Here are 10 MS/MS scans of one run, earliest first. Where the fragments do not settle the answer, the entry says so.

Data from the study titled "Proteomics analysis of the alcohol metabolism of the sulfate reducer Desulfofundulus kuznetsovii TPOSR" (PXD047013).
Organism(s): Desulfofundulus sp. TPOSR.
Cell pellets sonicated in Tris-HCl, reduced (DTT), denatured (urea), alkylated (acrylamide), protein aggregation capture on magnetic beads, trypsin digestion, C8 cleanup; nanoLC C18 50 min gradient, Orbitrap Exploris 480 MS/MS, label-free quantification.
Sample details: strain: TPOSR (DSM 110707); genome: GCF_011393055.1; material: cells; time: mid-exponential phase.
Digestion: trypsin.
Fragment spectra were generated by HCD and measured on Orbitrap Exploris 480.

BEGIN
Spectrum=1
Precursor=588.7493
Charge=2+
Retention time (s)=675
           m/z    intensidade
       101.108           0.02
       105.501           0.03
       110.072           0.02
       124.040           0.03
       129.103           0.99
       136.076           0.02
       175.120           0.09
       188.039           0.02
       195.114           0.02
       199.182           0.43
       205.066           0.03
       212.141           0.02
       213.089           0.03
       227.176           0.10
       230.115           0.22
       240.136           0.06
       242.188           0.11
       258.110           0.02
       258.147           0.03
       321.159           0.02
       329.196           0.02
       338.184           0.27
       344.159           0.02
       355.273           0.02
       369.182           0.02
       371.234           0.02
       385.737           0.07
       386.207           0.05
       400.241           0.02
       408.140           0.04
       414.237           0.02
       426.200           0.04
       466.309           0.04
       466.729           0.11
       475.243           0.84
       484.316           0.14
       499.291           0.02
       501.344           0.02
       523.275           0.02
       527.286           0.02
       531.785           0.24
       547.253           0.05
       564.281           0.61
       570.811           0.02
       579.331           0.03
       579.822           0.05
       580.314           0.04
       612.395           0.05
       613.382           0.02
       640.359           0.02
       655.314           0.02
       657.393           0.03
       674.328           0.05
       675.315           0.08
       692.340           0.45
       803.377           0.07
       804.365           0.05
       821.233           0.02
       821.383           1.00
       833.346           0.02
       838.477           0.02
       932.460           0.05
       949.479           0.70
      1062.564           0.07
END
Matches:
  GM[Oxidation]TTDPDVNPN (unlikely)
Peak identities: b2 = 205.066, y2-NH3 = 213.089, y2 = 230.115, y3 = 344.159, y4-NH3 = 426.200, y6 = 655.314, b8 = 833.346

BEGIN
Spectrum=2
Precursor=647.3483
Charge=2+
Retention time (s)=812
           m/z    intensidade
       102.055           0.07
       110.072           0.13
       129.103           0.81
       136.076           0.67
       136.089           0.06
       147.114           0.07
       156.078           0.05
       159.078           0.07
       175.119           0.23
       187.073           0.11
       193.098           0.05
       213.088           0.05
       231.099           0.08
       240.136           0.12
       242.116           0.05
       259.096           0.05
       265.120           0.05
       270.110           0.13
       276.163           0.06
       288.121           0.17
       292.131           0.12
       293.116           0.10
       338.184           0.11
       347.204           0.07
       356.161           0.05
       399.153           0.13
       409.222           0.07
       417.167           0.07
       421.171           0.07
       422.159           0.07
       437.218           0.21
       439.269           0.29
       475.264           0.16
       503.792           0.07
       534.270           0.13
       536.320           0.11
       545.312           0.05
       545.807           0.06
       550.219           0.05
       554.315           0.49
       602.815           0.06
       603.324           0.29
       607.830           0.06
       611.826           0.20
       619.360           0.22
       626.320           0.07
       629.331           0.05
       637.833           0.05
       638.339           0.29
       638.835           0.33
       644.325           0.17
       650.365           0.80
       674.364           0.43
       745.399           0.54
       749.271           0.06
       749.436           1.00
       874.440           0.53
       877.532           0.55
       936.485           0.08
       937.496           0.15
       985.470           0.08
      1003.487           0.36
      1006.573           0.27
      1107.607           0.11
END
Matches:
  ADTEKVNVVYR (confident)
Molecular formula: C56H92N16O19 | Theoretical neutral mass: 1292.6725 Da | Bonds covered: 9 of 10 | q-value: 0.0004
Peak identities: immonium E = 102.055, immonium Y = 136.076, a2 = 159.078, y1 = 175.119, b2 = 187.073, int. TE-H2O = 213.088, int. TE = 231.099, b3-H2O = 270.110, b3 = 288.121, y2 = 338.184, b4-H2O = 399.153, b4 = 417.167, y7(2+) = 439.269, y8(2+) = 503.792, y4 = 536.320, y9-H2O(2+) = 545.312, y9-NH3(2+) = 545.807, y9(2+) = 554.315, y10-H2O(2+) = 602.815, y10-NH3(2+) = 603.324, y10(2+) = 611.826, b6-H2O = 626.320, parent-H2O(2+) = 638.339, parent-NH3(2+) = 638.835, b6 = 644.325, y5 = 650.365, y6 = 749.436, y7 = 877.532, y8 = 1006.573, y9 = 1107.607

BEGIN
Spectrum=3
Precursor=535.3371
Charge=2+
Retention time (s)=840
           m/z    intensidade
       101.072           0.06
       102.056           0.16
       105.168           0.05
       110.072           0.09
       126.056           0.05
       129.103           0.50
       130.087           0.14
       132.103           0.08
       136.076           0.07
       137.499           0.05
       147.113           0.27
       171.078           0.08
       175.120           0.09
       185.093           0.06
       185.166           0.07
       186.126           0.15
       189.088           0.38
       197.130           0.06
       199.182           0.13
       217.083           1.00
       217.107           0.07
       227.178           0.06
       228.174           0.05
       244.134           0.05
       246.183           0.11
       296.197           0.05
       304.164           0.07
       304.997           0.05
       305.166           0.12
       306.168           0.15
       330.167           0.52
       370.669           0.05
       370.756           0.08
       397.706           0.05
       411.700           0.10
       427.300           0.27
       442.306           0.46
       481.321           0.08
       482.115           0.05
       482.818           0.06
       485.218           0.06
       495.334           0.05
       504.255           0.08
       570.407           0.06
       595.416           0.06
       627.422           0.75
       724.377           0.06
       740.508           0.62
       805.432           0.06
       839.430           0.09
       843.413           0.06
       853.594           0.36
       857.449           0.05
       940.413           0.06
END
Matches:
  SELLGKPVVK (confident)
Molecular formula: C49H88N12O14 | Theoretical neutral mass: 1068.6543 Da | Bonds covered: 7 of 9 | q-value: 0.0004
Peak identities: immonium E = 102.056, y1-H2O = 129.103, y1-NH3 = 130.087, y1 = 147.113, int. GK = 186.126, a2 = 189.088, int. PV = 197.130, int. LL-CO = 199.182, b2 = 217.083, int. LL = 227.178, y2-H2O = 228.174, y2 = 246.183, int. PVV = 296.197, b3 = 330.167, y7(2+) = 370.756, y8(2+) = 427.300, y4 = 442.306, y9-H2O(2+) = 482.818, y5 = 570.407, y6 = 627.422, y7 = 740.508, y8 = 853.594

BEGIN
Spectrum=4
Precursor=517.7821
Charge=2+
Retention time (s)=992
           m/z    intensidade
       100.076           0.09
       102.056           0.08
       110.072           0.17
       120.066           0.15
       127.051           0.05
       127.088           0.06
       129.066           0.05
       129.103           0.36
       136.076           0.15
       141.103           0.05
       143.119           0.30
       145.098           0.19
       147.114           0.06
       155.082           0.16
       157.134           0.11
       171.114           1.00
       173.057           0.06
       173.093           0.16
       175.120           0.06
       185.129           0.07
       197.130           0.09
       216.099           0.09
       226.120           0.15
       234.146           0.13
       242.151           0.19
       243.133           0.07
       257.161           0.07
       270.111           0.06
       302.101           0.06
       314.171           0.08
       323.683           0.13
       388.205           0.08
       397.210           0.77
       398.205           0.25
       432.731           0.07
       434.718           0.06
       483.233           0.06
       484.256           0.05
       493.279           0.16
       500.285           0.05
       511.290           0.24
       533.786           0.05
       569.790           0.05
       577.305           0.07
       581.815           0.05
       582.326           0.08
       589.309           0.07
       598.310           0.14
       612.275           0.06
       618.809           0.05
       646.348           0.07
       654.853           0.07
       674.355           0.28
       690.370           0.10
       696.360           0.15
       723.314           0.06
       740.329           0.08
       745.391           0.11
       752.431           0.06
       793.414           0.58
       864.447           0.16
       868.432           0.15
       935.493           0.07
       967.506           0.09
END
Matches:
  VAAPGDKLYT (confident)
Molecular formula: C47H75N11O15 | Theoretical neutral mass: 1033.5444 Da | Bonds covered: 6 of 9 | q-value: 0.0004
Peak identities: y1-H2O = 102.056, y1 = 120.066, int. PG-CO = 127.088, immonium Y = 136.076, a2 = 143.119, int. PG = 155.082, b2 = 171.114, int. GD = 173.057, int. APG = 226.120, b3 = 242.151, int. PGD = 270.111, y7-H2O(2+) = 388.205, y7(2+) = 397.210, int. PGDK = 398.205, y8(2+) = 432.731, int. PGDKL = 511.290, int. PGDKLY = 674.355, y6 = 696.360, b8 = 752.431, y7 = 793.414, y8 = 864.447, y9 = 935.493

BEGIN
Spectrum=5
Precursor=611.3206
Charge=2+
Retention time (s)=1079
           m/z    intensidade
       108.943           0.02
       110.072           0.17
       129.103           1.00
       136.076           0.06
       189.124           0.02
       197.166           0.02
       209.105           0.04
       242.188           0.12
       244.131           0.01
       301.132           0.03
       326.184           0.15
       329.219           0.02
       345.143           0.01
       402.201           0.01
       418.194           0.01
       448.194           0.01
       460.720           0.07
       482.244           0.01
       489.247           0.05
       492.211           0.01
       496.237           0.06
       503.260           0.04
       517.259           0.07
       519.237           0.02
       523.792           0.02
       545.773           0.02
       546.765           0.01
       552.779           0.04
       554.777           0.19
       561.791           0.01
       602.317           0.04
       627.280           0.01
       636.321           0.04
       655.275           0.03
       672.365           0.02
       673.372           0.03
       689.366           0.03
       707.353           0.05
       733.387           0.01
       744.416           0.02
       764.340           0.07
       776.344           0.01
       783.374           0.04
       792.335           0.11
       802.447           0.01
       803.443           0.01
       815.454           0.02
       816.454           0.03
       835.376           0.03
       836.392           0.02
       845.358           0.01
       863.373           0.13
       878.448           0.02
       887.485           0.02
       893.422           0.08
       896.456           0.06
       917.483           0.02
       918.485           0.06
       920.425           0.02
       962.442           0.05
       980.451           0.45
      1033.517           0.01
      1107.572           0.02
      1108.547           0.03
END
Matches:
  IKSGEAFYHAV (confident)
Molecular formula: C57H84N14O16 | Theoretical neutral mass: 1220.6190 Da | Bonds covered: 10 of 10 | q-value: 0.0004
Peak identities: immonium H = 110.072, immonium Y = 136.076, y2 = 189.124, int. HA = 209.105, b2 = 242.188, int. YH = 301.132, y3 = 326.184, b3 = 329.219, int. SGEA = 345.143, int. KSGE = 402.201, y4 = 489.247, b9(2+) = 517.259, int. AFYH = 519.237, y10-H2O(2+) = 545.773, b10(2+) = 552.779, y10(2+) = 554.777, parent-H2O(2+) = 602.317, y5 = 636.321, y6 = 707.353, b7 = 733.387, y7 = 836.392, b8-H2O = 878.448, y8 = 893.422, b8 = 896.456, y9-H2O = 962.442, y9 = 980.451, b9 = 1033.517, y10 = 1108.547

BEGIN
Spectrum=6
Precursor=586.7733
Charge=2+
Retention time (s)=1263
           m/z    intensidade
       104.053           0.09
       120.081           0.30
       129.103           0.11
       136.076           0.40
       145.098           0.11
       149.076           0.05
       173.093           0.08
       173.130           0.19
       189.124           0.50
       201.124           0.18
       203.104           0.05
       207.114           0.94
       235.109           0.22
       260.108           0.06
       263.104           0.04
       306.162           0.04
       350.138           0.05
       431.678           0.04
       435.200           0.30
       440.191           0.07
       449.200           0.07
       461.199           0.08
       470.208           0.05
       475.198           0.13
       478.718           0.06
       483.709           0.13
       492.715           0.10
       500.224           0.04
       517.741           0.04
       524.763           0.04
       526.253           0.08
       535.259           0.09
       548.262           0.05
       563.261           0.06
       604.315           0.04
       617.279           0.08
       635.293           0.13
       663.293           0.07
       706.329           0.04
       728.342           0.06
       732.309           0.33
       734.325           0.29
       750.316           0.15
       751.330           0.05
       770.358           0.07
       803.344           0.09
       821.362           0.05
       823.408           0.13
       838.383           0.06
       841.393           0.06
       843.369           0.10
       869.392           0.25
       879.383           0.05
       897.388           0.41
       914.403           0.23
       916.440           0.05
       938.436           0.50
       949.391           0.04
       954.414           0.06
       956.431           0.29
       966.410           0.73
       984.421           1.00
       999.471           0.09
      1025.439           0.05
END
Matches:
  SFDGRGNYSLG (confident)
Molecular formula: C50H73N15O18 | Theoretical neutral mass: 1171.5258 Da | Bonds covered: 6 of 10 | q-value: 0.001
Peak identities: immonium F = 120.081, immonium Y = 136.076, int. SL-CO = 173.130, y2 = 189.124, int. SL = 201.124, a2 = 207.114, b2 = 235.109, int. FD = 263.104, b3 = 350.138, b8-H2O(2+) = 440.191, b8(2+) = 449.200, b9-H2O(2+) = 483.709, b9(2+) = 492.715, y5-H2O = 535.259, b5 = 563.261, a7 = 706.329, b7 = 734.325, y8 = 823.408, a8 = 869.392, b8-H2O = 879.383, b8 = 897.388, y9 = 938.436, a9 = 956.431, b9-H2O = 966.410, b9 = 984.421

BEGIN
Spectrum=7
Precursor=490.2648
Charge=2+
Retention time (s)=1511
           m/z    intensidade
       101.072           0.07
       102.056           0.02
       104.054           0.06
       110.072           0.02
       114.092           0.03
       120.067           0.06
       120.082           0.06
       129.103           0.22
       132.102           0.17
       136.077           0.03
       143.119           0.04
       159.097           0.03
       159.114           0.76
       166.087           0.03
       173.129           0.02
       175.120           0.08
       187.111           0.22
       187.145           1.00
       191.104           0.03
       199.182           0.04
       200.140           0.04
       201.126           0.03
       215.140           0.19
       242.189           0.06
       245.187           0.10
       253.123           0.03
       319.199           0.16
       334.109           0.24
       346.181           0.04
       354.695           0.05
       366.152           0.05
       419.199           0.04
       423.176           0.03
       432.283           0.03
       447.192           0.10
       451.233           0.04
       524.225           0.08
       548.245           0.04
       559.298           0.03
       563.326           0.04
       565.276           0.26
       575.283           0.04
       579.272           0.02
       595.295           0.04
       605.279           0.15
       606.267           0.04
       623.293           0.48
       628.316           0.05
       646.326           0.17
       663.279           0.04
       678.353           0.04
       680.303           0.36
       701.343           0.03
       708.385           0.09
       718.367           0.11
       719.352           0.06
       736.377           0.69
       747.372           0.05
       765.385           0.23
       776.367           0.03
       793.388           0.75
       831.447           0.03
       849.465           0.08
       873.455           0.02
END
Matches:
  TLSDMIKAT (probable)
Molecular formula: C41H74N10O15S | Theoretical neutral mass: 978.5056 Da | Bonds covered: 7 of 8 | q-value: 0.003
Peak identities: y1-H2O = 102.056, immonium M = 104.054, y1 = 120.067, a2 = 187.145, y2 = 191.104, b2 = 215.140, y3 = 319.199, int. SDM = 334.109, y4 = 432.283, int. LSDM = 447.192, b5 = 548.245, y5 = 563.326, y6 = 678.353, y7-H2O = 747.372, y7 = 765.385

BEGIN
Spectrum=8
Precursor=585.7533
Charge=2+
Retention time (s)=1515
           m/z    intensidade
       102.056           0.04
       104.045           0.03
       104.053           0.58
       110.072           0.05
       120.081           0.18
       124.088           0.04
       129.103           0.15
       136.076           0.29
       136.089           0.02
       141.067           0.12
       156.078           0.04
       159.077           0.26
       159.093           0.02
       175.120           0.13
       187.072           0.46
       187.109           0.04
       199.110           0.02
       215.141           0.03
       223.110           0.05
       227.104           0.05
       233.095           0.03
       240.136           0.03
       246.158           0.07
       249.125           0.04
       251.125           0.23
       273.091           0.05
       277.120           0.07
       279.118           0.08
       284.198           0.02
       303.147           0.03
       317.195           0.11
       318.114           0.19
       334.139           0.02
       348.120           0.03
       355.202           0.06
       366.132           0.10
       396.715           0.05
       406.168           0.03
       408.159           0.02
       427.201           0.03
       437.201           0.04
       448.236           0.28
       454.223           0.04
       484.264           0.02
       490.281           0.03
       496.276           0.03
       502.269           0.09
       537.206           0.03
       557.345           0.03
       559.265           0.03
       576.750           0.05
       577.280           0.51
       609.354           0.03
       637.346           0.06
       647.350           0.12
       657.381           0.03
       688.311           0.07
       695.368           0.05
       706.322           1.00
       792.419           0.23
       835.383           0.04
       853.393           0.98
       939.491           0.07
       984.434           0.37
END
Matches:
  GEMFEEMAAR (confident)
Molecular formula: C48H75N13O17S2 | Theoretical neutral mass: 1169.4845 Da | Bonds covered: 8 of 9 | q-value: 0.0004
Peak identities: immonium E = 102.056, immonium M = 104.053, immonium F = 120.081, a2 = 159.077, y1 = 175.120, b2 = 187.072, y2 = 246.158, int. FE-CO = 249.125, int. MF-CO = 251.125, int. FE = 277.120, int. MF = 279.118, y3 = 317.195, b3 = 318.114, int. EMF = 408.159, y7(2+) = 427.201, y4 = 448.236, int. EMFE = 537.206, y5-H2O = 559.265, parent-H2O(2+) = 576.750, y5 = 577.280, y6-H2O = 688.311, y6 = 706.322, y7-H2O = 835.383, y7 = 853.393, y8 = 984.434

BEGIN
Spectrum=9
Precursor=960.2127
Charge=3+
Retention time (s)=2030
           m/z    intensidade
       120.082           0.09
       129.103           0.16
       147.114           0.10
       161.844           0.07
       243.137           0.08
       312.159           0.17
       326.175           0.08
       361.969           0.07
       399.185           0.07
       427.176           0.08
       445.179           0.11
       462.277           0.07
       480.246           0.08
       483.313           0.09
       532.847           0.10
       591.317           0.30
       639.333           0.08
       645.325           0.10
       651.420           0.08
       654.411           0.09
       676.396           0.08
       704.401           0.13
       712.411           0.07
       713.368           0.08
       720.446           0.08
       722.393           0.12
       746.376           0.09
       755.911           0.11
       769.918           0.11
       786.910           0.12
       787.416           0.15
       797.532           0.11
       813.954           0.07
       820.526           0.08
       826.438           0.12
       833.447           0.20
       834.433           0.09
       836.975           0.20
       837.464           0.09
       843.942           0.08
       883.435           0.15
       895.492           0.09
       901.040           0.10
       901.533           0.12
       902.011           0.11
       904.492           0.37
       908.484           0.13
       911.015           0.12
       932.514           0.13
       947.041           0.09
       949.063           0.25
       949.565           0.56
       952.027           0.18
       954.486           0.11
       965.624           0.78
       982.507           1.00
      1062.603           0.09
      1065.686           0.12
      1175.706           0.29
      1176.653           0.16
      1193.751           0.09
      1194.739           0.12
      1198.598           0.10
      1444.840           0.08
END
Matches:
  GYSHPVEIVPPPGLEIEVPAPNKIVVK (probable)
Molecular formula: C135H216N32O37 | Theoretical neutral mass: 2877.6004 Da | Bonds covered: 10 of 26 | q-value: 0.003
Peak identities: y1-H2O = 129.103, y1 = 147.114, int. PVE = 326.175, b4-H2O = 427.176, b4 = 445.179, y9(2+) = 483.313, y10(2+) = 532.847, int. PPPGLE = 591.317, int. PNKIVV = 651.420, b14(2+) = 722.393, b15(2+) = 786.910, b15(2+) 13C = 787.416, y7 = 797.532, b16-H2O(2+) = 834.433, b8 = 883.435, y18(2+) = 949.063, y18(2+) 13C = 949.565, y9 = 965.624, b9 = 982.507, y11-H2O = 1175.706, y11 = 1193.751

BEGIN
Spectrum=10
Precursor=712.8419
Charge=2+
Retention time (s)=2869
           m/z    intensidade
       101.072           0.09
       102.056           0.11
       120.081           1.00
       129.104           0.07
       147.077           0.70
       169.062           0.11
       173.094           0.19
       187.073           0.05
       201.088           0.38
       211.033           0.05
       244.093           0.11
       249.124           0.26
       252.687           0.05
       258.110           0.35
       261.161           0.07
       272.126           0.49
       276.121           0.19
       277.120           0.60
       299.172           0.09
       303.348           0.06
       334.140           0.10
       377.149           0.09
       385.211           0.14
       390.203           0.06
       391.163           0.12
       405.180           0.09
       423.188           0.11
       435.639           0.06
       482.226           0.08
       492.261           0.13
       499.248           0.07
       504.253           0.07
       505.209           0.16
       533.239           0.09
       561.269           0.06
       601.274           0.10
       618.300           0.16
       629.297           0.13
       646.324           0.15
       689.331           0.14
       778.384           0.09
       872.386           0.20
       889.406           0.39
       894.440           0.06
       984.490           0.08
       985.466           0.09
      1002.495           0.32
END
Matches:
  AEAINFDQIFEGA (confident)
Molecular formula: C64H93N15O22 | Theoretical neutral mass: 1423.6620 Da | Bonds covered: 8 of 12 | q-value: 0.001
Peak identities: immonium Q = 101.072, immonium E = 102.056, immonium F = 120.081, y2 = 147.077, int. EG-H2O = 169.062, a2 = 173.094, int. EG = 187.073, b2 = 201.088, int. DQ = 244.093, int. FE-CO = 249.124, y3-H2O = 258.110, int. IF = 261.161, b3 = 272.126, y3 = 276.121, int. FE = 277.120, int. AIN = 299.172, int. FEG = 334.140, int. NFD = 377.149, b4 = 385.211, int. IFE = 390.203, int. FDQ = 391.163, y4-H2O = 405.180, y4 = 423.188, b5-NH3 = 482.226, int. NFDQ = 505.209, b6-NH3 = 629.297, b6 = 646.324, b8-NH3 = 872.386, b8 = 889.406, b9-H2O = 984.490, b9-NH3 = 985.466, b9 = 1002.495